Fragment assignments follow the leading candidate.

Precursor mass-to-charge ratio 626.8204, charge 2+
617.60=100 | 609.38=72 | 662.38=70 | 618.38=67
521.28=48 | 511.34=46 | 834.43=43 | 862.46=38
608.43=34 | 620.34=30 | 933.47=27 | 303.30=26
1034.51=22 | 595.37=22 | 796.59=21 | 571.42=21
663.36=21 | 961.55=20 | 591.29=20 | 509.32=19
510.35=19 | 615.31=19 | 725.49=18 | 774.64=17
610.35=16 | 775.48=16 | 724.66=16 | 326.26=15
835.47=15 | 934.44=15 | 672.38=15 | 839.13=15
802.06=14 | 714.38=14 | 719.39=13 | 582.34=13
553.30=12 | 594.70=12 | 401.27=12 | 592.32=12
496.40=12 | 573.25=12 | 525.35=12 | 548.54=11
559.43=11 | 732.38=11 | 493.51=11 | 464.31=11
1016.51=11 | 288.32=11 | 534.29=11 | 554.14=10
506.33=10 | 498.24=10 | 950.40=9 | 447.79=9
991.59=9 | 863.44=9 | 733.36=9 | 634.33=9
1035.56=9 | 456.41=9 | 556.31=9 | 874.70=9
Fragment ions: 303.30: y2 +KR; 662.38: y5 +PFD; 862.46: y7 +SL; 991.59: y8 +E; 496.40: y8^2+; 591.29: b5; 950.40: b8 +PFD; 401.27: y3-NH3; 573.25: b5-H2O; 933.47: b8-NH3; 617.60: precursor-H2O^2+; 663.36: y5 isotope; 863.44: y7 isotope; 934.44: b8-NH3 isotope
Ranking:
1) FNESLPFDKR - 99%
Modified residues: none
Calculated monoisotopic mass: 1251.6248 Da
Error: +1.2 ppm
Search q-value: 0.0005
Residues the ladder does not order: F1-N2, S4-L5, P6-D8, K9-R10

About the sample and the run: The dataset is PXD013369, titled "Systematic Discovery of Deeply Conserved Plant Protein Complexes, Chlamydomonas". Species of origin: Chlamydomonas reinhardtii. Conditions of this sample: run type: fraction series; material: whole cells; fraction: 50. Proteins were proteolysed with trypsin. Ions fragmented via CID. Expect fragment mass errors of up to 0.5 m/z.